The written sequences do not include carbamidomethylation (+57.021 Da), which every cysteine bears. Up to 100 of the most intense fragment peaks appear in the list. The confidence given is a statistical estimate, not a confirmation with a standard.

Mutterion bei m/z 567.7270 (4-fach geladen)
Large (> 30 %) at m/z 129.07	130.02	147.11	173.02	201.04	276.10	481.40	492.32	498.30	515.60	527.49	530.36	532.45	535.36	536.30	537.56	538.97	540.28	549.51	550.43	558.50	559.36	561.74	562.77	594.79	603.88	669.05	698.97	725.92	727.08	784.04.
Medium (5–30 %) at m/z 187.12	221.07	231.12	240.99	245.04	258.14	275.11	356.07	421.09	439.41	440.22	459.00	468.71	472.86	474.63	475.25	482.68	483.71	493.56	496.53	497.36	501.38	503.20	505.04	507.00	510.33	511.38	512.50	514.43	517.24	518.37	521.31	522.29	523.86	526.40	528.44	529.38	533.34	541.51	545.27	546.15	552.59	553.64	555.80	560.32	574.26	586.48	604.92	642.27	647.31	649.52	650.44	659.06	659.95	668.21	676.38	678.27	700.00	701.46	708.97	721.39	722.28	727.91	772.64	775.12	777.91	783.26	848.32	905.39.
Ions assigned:
147.11	y1+
276.10	y2+
647.31	y5+
603.88	y10++
668.21	y11++
725.92	y12++
783.26	y13++
201.04	b2+
574.26	b5+
129.07	y1-H2O+
173.02	a2+
905.39	y15++ or a8+
Candidate sequences:
1. AEEEDEDDEEEDADKKDEK (confidence 99%)
Modifications: none | Molecular formula: C88H134N22O48 | Theoretical neutral mass: 2266.8721 Da | Backbone bonds with an ion: 9 of 18 | Source protein: Calreticulin (A0A913X949) | Protein positions: 383-401 | Organism: Exaiptasia diaphana | Neutral mass: 2266.879 Da | Order not fixed by the main ion series: A1-E2, E3-D5, E10-D14, K15-D17

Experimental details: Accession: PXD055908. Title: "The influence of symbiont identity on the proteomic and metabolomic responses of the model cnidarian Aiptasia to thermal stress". Taxon: Exaiptasia diaphana. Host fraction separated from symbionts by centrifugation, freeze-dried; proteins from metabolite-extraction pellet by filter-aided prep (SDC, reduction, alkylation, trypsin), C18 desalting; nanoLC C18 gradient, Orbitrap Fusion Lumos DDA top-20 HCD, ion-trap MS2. Sample conditions: material: host tissue fraction (symbionts removed). Protease used: trypsin. Tandem mass spectra were obtained on Orbitrap Fusion Lumos by means of HCD fragmentation. Expect fragment mass errors of up to 0.5 m/z.